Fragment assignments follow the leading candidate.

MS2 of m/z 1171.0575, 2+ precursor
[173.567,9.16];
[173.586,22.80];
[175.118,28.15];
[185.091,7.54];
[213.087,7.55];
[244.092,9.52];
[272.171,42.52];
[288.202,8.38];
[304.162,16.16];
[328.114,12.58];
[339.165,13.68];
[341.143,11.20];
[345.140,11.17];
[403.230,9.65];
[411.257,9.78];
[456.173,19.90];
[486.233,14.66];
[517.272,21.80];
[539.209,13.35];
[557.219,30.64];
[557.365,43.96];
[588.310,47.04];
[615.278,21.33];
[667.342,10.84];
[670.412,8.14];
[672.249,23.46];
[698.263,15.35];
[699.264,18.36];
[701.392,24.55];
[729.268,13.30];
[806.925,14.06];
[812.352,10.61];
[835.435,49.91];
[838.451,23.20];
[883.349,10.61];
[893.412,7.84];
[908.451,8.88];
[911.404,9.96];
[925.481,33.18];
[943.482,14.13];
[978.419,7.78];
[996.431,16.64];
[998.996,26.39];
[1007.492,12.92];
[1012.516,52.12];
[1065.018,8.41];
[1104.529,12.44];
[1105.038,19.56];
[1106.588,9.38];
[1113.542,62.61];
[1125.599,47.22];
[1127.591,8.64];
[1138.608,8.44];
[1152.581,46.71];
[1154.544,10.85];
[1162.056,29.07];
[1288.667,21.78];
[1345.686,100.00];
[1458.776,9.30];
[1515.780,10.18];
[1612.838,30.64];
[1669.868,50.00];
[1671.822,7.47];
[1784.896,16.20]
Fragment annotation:
y1 +R: 175.118
y2 +E: 304.162
y3 +V: 403.230
y4 +N: 517.272
y5 +A: 588.310
y6 +I: 701.392
y7 +H: 838.451
y8 +S: 925.481
y9 +S: 1012.516
y10 +L: 1125.599
y11 +Y: 1288.667
y12 +G: 1345.686
y13 +L: 1458.776
y14 +G: 1515.780
y15 +P: 1612.838
y15++: 806.925
y16 +G: 1669.868
y16++: 835.435
y17 +D: 1784.896
y18++ +T: 943.482
y19++ +Q: 1007.492
y20++ +D: 1065.018
y21++ +P: 1113.542
b2 +DP: 213.087
b3 +D: 328.114
b4 +Q: 456.173
b5 +T: 557.219
b6 +D: 672.249
b7 +G: 729.268
b9 +PG: 883.349
b10 +L: 996.431
y8-NH3: 908.451
y19-NH3++: 998.996
y21-H2O++: 1104.529
y21-NH3++: 1105.038
b5-H2O: 539.209
b10-H2O: 978.419
b16-NH3++: 812.352
a2: 185.091
prec-H2O++: 1162.056
internal-DQ: 244.092
internal-PDQ: 341.143
internal-DQT: 345.140
Match: DPDQTDGPGLGYLSSHIANVER
Match confidence: 99%
Close rivals: none
Elemental formula: C99H153N29O37; Cleavages seen: 21 of 21; Source protein: Gelsolin (Gsn, P13020); Protein positions: 396-417; Observed mass: 2340.100 Da; Order taken from the database: none

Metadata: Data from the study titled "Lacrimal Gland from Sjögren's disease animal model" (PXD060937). The sample analysed here came from Mus musculus. The sample: material: lacrimal gland; strain: NOR/LtJ (NOD-derived); health: Sjögren's disease model (dry eye); time: 38 weeks of age; extract: urea lysate, S-Trap tryptic digest. Digestion: trypsin. Data were collected with HCD fragmentation on Orbitrap Fusion ETD.